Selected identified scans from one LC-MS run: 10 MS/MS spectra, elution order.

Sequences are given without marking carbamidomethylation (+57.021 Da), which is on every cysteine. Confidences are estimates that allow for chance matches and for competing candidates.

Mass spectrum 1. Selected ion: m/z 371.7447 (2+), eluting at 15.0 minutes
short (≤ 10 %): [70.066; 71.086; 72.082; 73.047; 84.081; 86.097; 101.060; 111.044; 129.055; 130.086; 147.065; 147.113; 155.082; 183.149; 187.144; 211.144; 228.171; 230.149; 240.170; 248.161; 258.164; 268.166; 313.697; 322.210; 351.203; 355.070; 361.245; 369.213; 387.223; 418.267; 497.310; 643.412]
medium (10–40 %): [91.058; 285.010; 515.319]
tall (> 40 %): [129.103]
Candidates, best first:
- VKPGITK (confidence 99%)
Error: -0.0 ppm | Cleavages seen: 6 of 6 | Measured neutral mass: 741.475 Da | Order taken from the database: none
Identified fragments:
mz,ion
70.066,imm. P
72.082,imm. V
84.081,imm. K-NH3
86.097,imm. L/I
129.103,y1-H2O
130.086,y1-NH3
147.113,y1
211.144,b2-NH3
228.171,b2
230.149,y2-H2O
248.161,y2
258.164,y5^2
268.166,int(PGI)
313.697,y6-NH3^2
322.210,y6^2
361.245,y3
369.213,int(PGIT)
418.267,y4
497.310,y5-H2O
515.319,y5
643.412,y6

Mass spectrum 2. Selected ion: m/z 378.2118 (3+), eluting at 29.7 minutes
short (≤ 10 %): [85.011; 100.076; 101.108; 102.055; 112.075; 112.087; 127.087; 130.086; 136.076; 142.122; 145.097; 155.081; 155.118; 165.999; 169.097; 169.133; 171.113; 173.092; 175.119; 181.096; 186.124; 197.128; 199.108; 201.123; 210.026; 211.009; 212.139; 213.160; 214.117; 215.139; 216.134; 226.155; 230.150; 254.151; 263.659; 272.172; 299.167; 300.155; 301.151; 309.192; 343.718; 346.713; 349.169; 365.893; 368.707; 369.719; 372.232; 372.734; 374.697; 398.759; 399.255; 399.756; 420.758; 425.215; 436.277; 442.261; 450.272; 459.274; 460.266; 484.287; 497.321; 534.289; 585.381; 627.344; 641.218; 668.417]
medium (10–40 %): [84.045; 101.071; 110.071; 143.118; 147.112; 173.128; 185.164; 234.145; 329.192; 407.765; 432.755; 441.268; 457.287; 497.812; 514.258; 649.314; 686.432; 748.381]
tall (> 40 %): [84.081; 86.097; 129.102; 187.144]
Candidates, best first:
- LVATVDGKDSK (confidence 99%)
Error: +0.0 ppm | Cleavages seen: 8 of 10 | Measured neutral mass: 1131.614 Da | Order taken from the database: L1-V2, G7-K8
Identified fragments:
mz,ion
84.081,imm. K-NH3
86.097,imm. L/I
101.108,imm. K
129.102,y1-H2O
130.086,y1-NH3
147.112,y1
185.164,a2
213.160,b2
216.134,y2-H2O
234.145,y2
301.151,int(DGK)
349.169,y3
374.697,y7^2
425.215,y8^2
534.289,y5
649.314,y6
748.381,y7

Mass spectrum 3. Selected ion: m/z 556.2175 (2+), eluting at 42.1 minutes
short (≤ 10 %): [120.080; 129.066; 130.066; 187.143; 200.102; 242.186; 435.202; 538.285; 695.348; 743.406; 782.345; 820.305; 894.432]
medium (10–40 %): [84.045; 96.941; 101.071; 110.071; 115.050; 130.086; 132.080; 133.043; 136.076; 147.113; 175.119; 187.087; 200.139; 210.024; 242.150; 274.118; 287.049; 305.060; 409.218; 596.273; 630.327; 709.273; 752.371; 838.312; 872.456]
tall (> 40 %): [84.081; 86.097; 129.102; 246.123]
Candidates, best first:
- SWENCGCAK (confidence 99%)
Error: -1.6 ppm | Cleavages seen: 4 of 8 | Measured neutral mass: 1110.420 Da | Order taken from the database: S1-W2, N4-C5, G6-A8
Identified fragments:
mz,ion
84.045,imm. E-H2O
84.081,imm. K-NH3
129.102,y1-H2O
130.086,y1-NH3
133.043,imm. C(cam)
147.113,y1
200.139,y2-H2O
246.123,a2
274.118,b2
435.202,y4
709.273,y6
820.305,y7-H2O
838.312,y7

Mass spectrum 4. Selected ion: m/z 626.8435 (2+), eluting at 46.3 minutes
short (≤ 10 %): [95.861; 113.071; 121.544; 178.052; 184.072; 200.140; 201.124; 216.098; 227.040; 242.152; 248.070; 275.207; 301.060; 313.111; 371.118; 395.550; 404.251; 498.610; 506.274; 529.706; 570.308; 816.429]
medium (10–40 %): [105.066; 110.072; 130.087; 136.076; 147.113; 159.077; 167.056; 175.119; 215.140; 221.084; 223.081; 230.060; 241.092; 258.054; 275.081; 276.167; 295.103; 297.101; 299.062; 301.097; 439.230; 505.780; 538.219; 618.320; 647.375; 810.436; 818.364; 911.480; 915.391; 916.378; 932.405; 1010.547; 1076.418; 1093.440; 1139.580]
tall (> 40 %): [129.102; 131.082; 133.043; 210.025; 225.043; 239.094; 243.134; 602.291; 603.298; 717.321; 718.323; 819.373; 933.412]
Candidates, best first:
- IEVTYKDEKK (confidence 99%)
Error: +1.1 ppm | Cleavages seen: 8 of 9 | Measured neutral mass: 1251.672 Da | Order taken from the database: K6-D7
Identified fragments:
mz,ion
129.102,y1-H2O
130.087,y1-NH3
136.076,imm. Y
147.113,y1
215.140,a2
243.134,b2
275.207,y2
404.251,y3
505.780,y8^2
570.308,y9^2
618.320,precursor-NH3^2
647.375,y5
810.436,y6
911.480,y7
1010.547,y8
1139.580,y9
Probable co-eluting peptide: ASCNTDYYTR (2+), giving b2 159.077, y1 175.119, y2 276.167, y3 439.230, y4 602.291, y5 717.321, y6 818.364, y7 932.405

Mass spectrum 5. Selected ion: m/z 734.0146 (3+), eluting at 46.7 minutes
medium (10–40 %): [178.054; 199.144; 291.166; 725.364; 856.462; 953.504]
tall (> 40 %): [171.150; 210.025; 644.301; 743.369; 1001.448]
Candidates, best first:
- VVDGKGTCGGDSGGPLVTHDGSK (confidence 90%)
Error: -0.3 ppm | Cleavages seen: 5 of 22 | Measured neutral mass: 2199.022 Da | Order taken from the database: D3-G14, P15-L16, T18-D20, G21-K23
Identified fragments:
mz,ion
171.150,a2
199.144,b2
291.166,y3
644.301,y6
725.364,y7-H2O
743.369,y7
953.504,y9
1001.448,y21^2

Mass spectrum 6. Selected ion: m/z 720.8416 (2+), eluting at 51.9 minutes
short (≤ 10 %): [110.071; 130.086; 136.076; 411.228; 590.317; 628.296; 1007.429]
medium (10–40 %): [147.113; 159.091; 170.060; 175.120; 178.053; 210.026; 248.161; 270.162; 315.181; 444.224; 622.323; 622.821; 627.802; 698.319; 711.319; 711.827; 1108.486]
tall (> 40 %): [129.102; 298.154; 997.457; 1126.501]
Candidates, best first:
- WKEGGGSNVDYTK (confidence 99%)
Error: +0.4 ppm | Cleavages seen: 6 of 12 | Measured neutral mass: 1439.669 Da | Order taken from the database: G4-D10
Identified fragments:
mz,ion
129.102,y1-H2O
130.086,y1-NH3
136.076,imm. Y
147.113,y1
159.091,imm. W
248.161,y2
298.154,b2-NH3
315.181,b2
411.228,y3
444.224,b3
627.802,y12^2
997.457,y10
1108.486,y11-H2O
1126.501,y11

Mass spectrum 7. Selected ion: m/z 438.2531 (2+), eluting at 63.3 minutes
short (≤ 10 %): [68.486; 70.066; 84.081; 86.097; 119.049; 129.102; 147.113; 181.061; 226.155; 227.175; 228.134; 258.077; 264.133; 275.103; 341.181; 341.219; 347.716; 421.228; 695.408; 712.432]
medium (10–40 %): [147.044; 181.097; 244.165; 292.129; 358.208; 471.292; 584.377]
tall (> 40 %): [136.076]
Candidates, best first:
- YQILNPK (confidence 99%)
Error: +0.4 ppm | Cleavages seen: 6 of 6 | Measured neutral mass: 874.492 Da | Order taken from the database: none
Identified fragments:
mz,ion
70.066,imm. P
84.081,imm. K-NH3
86.097,imm. L/I
129.102,y1-H2O
136.076,imm. Y
147.113,y1
226.155,y2-H2O
227.175,int(IL)
228.134,int(LN)
244.165,y2
264.133,a2
275.103,b2-NH3
292.129,b2
341.181,y3-NH3
341.219,int(ILN)
358.208,y3
471.292,y4
584.377,y5
695.408,y6-NH3
712.432,y6

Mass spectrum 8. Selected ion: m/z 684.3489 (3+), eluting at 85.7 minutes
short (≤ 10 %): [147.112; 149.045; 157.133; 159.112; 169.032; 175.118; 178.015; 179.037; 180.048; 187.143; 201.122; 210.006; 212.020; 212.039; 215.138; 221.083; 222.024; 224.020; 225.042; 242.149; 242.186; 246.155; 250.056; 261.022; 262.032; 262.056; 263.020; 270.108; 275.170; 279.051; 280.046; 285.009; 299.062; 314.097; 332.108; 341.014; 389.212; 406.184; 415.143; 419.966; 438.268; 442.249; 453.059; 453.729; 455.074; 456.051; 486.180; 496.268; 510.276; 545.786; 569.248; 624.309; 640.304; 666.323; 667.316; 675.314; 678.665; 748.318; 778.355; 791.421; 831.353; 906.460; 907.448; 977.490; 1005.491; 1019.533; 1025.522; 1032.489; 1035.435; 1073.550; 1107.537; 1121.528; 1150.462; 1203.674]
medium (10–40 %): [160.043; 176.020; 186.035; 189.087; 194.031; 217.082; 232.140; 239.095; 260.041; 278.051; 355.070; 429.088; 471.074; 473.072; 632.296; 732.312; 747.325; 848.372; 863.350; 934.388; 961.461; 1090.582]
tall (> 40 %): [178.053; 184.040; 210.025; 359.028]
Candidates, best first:
- IKKYEEDLALTDDQNQK (confidence 90%)
Error: +1.5 ppm | Cleavages seen: 11 of 16 | Measured neutral mass: 2050.025 Da | Order taken from the database: I1-K2, K3-E6, D13-Q14
Identified fragments:
mz,ion
147.112,y1
242.186,b2
275.170,y2
389.212,y3
453.729,b7^2
510.276,b8^2
545.786,b9^2
632.296,y5
678.665,precursor-NH3^3
747.325,y6
791.421,b6
831.353,y7-NH3
848.372,y7
906.460,b7
961.461,y8
1019.533,b8
1032.489,y9
1073.550,b9-NH3
1090.582,b9
1203.674,b10

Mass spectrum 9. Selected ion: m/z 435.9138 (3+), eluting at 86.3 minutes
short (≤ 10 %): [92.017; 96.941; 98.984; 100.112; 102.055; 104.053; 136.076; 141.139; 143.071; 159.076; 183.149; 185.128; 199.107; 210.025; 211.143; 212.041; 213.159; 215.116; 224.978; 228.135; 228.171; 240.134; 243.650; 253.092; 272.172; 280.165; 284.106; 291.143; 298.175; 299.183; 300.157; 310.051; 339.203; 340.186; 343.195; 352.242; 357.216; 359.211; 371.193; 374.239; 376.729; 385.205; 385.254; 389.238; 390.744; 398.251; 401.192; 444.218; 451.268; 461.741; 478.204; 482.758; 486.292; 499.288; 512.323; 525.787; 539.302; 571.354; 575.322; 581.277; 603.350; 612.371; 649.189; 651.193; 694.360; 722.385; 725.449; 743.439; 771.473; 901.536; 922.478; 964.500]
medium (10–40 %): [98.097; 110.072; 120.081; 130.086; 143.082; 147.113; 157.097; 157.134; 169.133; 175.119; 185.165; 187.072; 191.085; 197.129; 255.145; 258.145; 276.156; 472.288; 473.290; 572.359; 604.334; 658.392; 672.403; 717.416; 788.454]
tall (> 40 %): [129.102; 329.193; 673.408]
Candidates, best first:
- GVVKDIIHDPGR (confidence 99%)
Error: -0.4 ppm | Cleavages seen: 9 of 11 | Measured neutral mass: 1304.720 Da | Order taken from the database: G1-V2, P10-G11
Identified fragments:
mz,ion
110.072,imm. H
129.102,a2
157.097,b2
175.119,y1
215.116,y2-NH3
228.171,a3
291.143,y5^2
298.175,b6-NH3^2
329.193,y3
343.195,int(VKD)
357.216,int(KDI)
444.218,y4
461.741,y8^2
499.288,b5
525.787,y9^2
575.322,y10^2
581.277,y5
612.371,b6
694.360,y6
725.449,b7
922.478,y8
Probable co-eluting peptide: SMDALALAEKEK (3+), giving y1 147.113, y2 276.156, y5 604.334, y6 717.416, y7 788.454, y8 901.536

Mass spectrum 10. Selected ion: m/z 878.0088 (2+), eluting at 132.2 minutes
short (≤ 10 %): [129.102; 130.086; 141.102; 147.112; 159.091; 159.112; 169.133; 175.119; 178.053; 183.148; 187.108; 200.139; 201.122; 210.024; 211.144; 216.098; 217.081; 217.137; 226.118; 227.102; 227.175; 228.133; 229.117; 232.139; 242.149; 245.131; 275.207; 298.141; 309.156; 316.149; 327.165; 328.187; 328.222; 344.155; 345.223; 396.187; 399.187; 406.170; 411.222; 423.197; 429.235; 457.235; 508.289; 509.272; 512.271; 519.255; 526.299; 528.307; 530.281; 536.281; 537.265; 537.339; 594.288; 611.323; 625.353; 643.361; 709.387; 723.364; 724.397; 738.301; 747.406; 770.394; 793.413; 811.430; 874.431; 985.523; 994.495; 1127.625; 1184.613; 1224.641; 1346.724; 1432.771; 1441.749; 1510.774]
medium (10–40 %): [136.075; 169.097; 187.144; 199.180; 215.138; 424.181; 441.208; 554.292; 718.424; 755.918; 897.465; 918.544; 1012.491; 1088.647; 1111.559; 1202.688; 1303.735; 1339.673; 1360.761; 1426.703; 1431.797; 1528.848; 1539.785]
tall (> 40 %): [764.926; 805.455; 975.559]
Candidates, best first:
- LIPAGTNIGISPLYLGR (confidence 99%)
Error: -3.4 ppm | Cleavages seen: 14 of 16 | Measured neutral mass: 1754.003 Da | Order taken from the database: P12-L13
Identified fragments:
mz,ion
136.075,imm. Y
141.102,int(PA-CO)
169.097,int(PA)
175.119,y1
183.148,int(IP-CO)
199.180,a2
200.139,int(NI-CO)
201.122,int(IS)
211.144,int(IP)
216.098,int(TN)
226.118,int(PAG)
227.175,b2
228.133,int(NI)
232.139,y2
327.165,int(PAGT)
344.155,int(AGTN)
345.223,y3
441.208,int(PAGTN)
508.289,y4
554.292,int(PAGTNI)
643.361,y12-H2O^2
718.424,y6
755.918,y15-H2O^2
764.926,y15^2
805.455,y7
918.544,y8
975.559,y9
1088.647,y10
1202.688,y11
1303.735,y12
1360.761,y13
1431.797,y14
1528.848,y15

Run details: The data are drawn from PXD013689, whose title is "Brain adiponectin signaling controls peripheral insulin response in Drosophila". The material is from Drosophila melanogaster. Experimental condition: material: whole larvae lysate; extract: anti-Myc immunoprecipitation. The sample was digested using trypsin. The data come from Q Exactive.